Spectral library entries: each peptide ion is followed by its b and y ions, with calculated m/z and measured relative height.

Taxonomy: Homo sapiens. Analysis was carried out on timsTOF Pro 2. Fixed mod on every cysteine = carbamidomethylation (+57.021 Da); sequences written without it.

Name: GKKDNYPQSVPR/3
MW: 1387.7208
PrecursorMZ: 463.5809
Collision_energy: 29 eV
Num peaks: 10
272.17 24 y2
371.24 15 y3
458.27 47 y4
466.24 26 b8++
538.26 37 y9++
543.29 6 b5
586.33 100 y5
683.38 28 y6
706.35 34 b6
1018.50 34 b9

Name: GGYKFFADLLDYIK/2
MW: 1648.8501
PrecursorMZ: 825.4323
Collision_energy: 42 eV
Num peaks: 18
147.11 58 y1
278.11 51 b3
406.21 14 b4
423.26 40 y3
538.29 38 y4
553.28 97 b5
651.37 38 y5
700.35 11 b6
764.46 64 y6
879.48 59 y7
886.41 28 b8
950.52 24 y8
999.49 100 b9
1097.59 48 y9
1112.58 30 b10
1244.66 66 y10
1372.75 12 y11
1503.75 12 b13

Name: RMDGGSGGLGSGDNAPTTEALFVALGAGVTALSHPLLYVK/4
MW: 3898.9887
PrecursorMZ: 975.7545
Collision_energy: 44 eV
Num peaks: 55
288.15 10 b2
403.18 12 b3
409.24 21 y3
444.70 15 b10++
460.20 12 b4
517.22 19 b5
522.33 4 y4
535.32 9 y9++
604.25 9 b6
621.37 25 y11++
631.26 6 b14++
661.27 9 b7
666.78 100 b15++
699.41 9 y13++
715.31 19 b16++
718.29 21 b8
732.47 19 y6
734.93 18 y14++
763.44 34 y15++
765.83 36 b17++
816.36 19 b18++
819.98 20 y16++
831.38 23 b9
855.50 32 y17++
869.52 4 y7
880.88 20 b19++
888.40 14 b10
905.04 39 y18++
916.40 24 b20++
956.56 7 y8
972.94 17 b21++
975.43 18 b11
978.57 14 y19++
1032.45 23 b12
1035.11 8 y20++
1046.47 22 b22++
1069.64 8 y9
1070.63 18 y21++
1096.01 4 b23++
1131.53 19 b24++
1135.15 5 y22++
1140.68 25 y10
1147.48 21 b13
1185.68 5 y23++
1236.20 10 y24++
1241.73 11 y11
1261.52 4 b14
1284.73 20 y25++
1320.24 5 y26++
1332.56 36 b15
1340.79 5 y12
1397.82 16 y13
1468.85 18 y14
1525.87 4 y15
1638.96 8 y16

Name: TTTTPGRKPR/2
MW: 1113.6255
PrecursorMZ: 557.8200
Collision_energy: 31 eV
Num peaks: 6
304.15 45 b3
400.27 69 y3
613.39 20 y5
710.44 84 y6
843.47 67 b8
1013.59 100 y9

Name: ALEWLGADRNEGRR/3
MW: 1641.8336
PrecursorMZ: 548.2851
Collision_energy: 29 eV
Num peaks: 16
314.17 20 b3
316.17 54 y5++
394.22 51 y6++
487.25 96 y8++
500.25 50 b4
506.76 59 b9++
515.76 98 y9++
517.28 92 y4
563.79 28 b10++
572.30 100 y10++
631.33 9 y5
656.82 83 b12++
665.34 52 y11++
729.86 51 y12++
734.87 20 b13++
786.41 22 y13++

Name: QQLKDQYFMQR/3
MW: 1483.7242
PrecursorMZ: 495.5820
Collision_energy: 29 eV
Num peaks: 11
257.12 31 b2
303.18 55 y2
370.21 66 b3
434.22 73 y3
558.27 100 y8++
581.29 87 y4
613.33 16 b5
614.81 48 y9++
744.35 51 y5
872.41 26 y6
987.44 15 y7

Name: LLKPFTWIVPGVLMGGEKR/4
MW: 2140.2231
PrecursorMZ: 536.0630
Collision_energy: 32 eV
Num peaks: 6
303.21 74 y2
546.30 66 y5
677.34 14 y6
700.44 58 b6
790.42 100 y7
946.51 42 y9

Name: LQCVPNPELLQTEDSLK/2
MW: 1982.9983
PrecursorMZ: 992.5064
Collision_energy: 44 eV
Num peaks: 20
242.15 27 b2
402.18 92 b3
462.26 14 y4
501.25 100 b4
591.30 20 y5
598.30 32 b5
692.35 12 y6
712.34 20 b6
820.40 52 y7
933.49 13 y8
938.44 25 b8
1046.57 15 y9
1051.52 6 b9
1164.61 17 b10
1272.67 43 y11
1292.67 18 b11
1386.71 11 y12
1393.71 5 b12
1483.76 28 y13
1582.83 6 y14

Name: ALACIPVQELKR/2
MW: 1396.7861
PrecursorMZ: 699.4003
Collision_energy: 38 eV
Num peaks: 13
185.13 4 b2
256.17 14 b3
416.20 39 b4
416.30 13 y3
529.28 22 b5
545.34 33 y4
673.40 19 y5
772.47 9 y6
853.46 4 b8
869.52 100 y7
982.60 22 y8
1142.64 35 y9
1213.67 21 y10

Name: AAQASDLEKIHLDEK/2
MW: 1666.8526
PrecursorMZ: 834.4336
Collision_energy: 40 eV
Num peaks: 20
271.14 10 b3
276.16 100 y2
391.18 27 y3
429.21 10 b5
504.27 60 y4
544.24 14 b6
641.33 54 y5
657.32 33 b7
754.41 25 y6
786.36 19 b8
882.50 9 y7
914.46 10 b9
1011.55 43 y8
1027.54 9 b10
1124.63 25 y9
1164.60 29 b11
1239.66 10 y10
1326.69 32 y11
1392.71 20 b13
1397.73 41 y12

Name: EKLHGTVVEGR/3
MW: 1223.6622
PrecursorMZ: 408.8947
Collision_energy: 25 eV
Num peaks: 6
361.18 100 y3
460.25 50 y4
508.29 28 b4
559.32 37 y5
565.31 29 b5
717.39 50 y7

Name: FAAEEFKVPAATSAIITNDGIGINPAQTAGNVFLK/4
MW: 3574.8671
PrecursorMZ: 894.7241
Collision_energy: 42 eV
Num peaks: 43
290.15 30 b3
339.20 49 y6++
407.27 67 y3
412.20 11 b7++
419.19 40 b4
425.25 44 y8++
489.27 27 y9++
506.33 20 y4
548.24 56 b5
573.32 62 y11++
581.30 45 b11++
620.38 52 y5
630.34 93 y12++
631.82 30 b12++
677.40 11 y6
695.30 40 b6
710.86 75 b14++
715.39 39 y14++
748.44 44 y7
767.40 24 b15++
823.40 28 b7
823.94 55 b16++
849.48 10 y8
922.47 66 b8
977.54 50 y9
989.00 100 b19++
1017.51 43 b20++
1019.52 30 b9
1048.58 26 y10
1090.56 11 b10
1145.63 32 y11
1161.59 70 b11
1243.67 26 y25++
1259.67 54 y12
1262.64 49 b12
1349.67 45 b13
1372.76 37 y13
1414.73 23 b28++
1420.71 10 b14
1429.78 10 y14
1533.79 46 b15
1535.78 50 b31++
1646.88 10 b16

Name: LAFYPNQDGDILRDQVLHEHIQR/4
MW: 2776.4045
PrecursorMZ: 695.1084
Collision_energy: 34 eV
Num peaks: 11
332.20 72 b3
410.21 61 y6++
553.32 100 y4
682.36 16 y5
715.88 33 y11++
819.42 16 y6
914.99 29 y15++
1031.57 16 y8
1036.54 61 y17++
1093.56 16 y18++
1142.08 62 y19++

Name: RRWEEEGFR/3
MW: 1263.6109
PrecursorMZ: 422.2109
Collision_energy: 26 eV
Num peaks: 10
313.21 41 b2
314.67 34 b4++
379.19 29 b5++
379.21 100 y3
443.71 41 b6++
472.22 37 b7++
508.25 54 y4
554.76 28 y8++
766.34 16 y6
952.42 24 y7